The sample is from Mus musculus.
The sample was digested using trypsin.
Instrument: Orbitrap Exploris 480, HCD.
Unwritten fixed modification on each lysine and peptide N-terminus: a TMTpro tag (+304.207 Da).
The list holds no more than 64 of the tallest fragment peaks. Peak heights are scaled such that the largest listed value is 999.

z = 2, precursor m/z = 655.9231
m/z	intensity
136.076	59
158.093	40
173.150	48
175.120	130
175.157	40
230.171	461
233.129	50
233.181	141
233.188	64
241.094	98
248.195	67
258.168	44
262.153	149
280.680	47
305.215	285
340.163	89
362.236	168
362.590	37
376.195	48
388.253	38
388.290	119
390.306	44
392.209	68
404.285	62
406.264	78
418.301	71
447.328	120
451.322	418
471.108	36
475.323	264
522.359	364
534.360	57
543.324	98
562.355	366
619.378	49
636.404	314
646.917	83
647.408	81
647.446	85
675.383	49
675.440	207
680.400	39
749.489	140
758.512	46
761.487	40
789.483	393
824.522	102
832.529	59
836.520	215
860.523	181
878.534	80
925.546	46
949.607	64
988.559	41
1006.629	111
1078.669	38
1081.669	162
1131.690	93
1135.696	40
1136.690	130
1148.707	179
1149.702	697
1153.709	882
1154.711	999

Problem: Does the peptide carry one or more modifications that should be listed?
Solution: Nope.

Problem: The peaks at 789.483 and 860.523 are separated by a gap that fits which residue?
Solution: Between the peaks lies a gap of 71.040, matching alanine (A), for which the residue mass is 71.037.

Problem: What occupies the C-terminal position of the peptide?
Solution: K, that is, lysine.

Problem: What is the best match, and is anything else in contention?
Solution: GLSLNAK 0.99

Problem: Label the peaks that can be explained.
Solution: [(305.215, "tag ion"), (362.236, "b1"), (447.328, "a2"), (451.322, "y1"), (475.323, "b2"), (522.359, "y2"), (534.360, "a3"), (562.355, "b3"), (619.378, "y3-17"), (636.404, "y3"), (646.917, "precursor-18^2"), (647.408, "precursor-17^2"), (647.446, "a4"), (675.440, "b4"), (749.489, "y4"), (761.487, "a5"), (789.483, "b5"), (832.529, "a6"), (836.520, "y5"), (860.523, "b6"), (949.607, "y6")]

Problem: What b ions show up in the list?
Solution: b1, b2, b3, b4, b5 and b6.

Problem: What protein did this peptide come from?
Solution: Alpha-1-acid glycoprotein 2 (Orm2, P07361), residues 142 to 148.